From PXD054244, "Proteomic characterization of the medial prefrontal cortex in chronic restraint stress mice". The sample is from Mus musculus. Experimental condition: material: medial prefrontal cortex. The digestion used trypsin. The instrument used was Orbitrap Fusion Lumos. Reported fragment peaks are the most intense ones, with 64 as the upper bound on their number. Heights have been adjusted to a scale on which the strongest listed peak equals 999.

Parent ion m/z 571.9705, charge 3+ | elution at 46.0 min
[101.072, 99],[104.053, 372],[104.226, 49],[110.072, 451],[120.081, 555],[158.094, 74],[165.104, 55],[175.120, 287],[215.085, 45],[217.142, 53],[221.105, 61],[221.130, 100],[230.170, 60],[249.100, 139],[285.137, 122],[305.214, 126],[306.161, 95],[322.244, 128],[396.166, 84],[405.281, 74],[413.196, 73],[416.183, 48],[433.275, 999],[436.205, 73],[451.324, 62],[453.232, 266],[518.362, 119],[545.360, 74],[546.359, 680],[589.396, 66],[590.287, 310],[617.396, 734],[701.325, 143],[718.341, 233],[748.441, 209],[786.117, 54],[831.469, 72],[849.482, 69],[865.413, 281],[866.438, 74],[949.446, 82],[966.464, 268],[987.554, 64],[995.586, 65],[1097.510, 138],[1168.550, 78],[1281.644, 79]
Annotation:
m/z 433.275: b1
m/z 617.396: b3
m/z 546.359: b2
m/z 120.081: F immonium
m/z 110.072: H immonium
m/z 104.053: M immonium
m/z 590.287: y4
m/z 175.120: y1
m/z 865.413: y6
m/z 966.464: y7
m/z 453.232: y3
m/z 718.341: y5
m/z 748.441: b4
m/z 701.325: y5-NH3
m/z 1097.510: y8
m/z 305.214: intact tag
m/z 285.137: internal-HF
m/z 518.362: a2
m/z 101.072: Q immonium
m/z 306.161: y2
m/z 949.446: y7-NH3
m/z 1281.644: y10
m/z 1168.550: y9
m/z 405.281: a1
m/z 158.094: y1-NH3
m/z 436.205: y3-NH3
m/z 413.196: internal-FQH
m/z 831.469: b5-H2O
m/z 849.482: b5
m/z 589.396: a3
Matches:
  (tmtpro)-QLAMTFQHFMR (confidence 99%)
PTMs: a TMTpro tag on the N-terminus | Theoretical neutral mass: 1712.8815 Da | Precursor mass error: +4.7 ppm | Matched intensity: 86% | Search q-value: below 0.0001 | Observed mass: 1712.890 Da | Residues whose order the peaks leave open: none